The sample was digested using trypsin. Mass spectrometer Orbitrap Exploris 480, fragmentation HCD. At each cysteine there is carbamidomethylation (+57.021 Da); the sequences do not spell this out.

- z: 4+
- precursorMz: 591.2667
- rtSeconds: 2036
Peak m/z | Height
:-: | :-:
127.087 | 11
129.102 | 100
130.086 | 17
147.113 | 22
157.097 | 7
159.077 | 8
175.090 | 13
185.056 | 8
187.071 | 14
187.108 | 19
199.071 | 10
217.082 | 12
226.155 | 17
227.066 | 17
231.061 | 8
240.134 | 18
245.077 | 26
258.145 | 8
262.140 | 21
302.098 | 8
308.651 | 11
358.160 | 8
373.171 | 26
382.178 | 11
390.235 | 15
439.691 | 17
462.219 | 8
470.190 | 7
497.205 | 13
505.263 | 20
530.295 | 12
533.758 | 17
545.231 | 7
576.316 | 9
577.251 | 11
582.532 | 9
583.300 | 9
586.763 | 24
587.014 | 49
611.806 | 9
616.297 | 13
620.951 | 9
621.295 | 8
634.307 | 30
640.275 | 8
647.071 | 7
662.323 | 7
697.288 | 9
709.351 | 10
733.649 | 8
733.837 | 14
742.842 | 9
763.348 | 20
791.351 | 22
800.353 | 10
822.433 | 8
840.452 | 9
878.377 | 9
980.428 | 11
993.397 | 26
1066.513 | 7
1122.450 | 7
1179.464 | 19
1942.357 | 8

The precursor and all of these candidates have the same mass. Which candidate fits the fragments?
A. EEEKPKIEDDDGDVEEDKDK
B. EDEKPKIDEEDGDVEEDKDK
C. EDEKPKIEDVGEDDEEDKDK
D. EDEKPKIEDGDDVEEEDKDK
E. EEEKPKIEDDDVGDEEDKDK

Choose C, EDEKPKIEDVGEDDEEDKDK. Matches (b and y ions) = 8 for A, 11 for B, 19 for C, 12 for D and 11 for E.

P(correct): 99%
Fragment matches:
  147.113 y1+ +K
  262.140 y2+ +D
  390.235 y3+ +K
  505.263 y4+ +D
  634.307 y5+ +E
  763.348 y6+ +E
  382.178 y6++
  878.377 y7+ +D
  439.691 y7++
  993.397 y8+ +D
  497.205 y8++
  1122.450 y9+ +E
  1179.464 y10+ +G
  697.288 y12++ +DV
  620.951 y16+++
  245.077 b2+ +ED
  840.452 b7+
  742.842 b13++
  800.353 b14++ +D
  129.102 y1-H2O+
  130.086 y1-NH3+
  187.108 y3-NH3++
  616.297 y5-H2O+
  308.651 y5-H2O++
  373.171 y6-H2O++
  227.066 b2-H2O+
  709.351 b6-H2O+
  822.433 b7-H2O+
  1066.513 b9-H2O+
  533.758 b9-H2O++
  611.806 b11-H2O++
  733.837 b13-H2O++
  791.351 b14-H2O++
  217.082 a2+
  586.763 precursor-H2O++++
  587.014 precursor-NH3++++
  157.097 int. VG
  159.077 int. GE-CO
  187.071 int. GE
  226.155 int. KP
  231.061 int. DD
  240.134 int. EK-H2O
  258.145 int. EK
  302.098 int. GED
  358.160 int. IED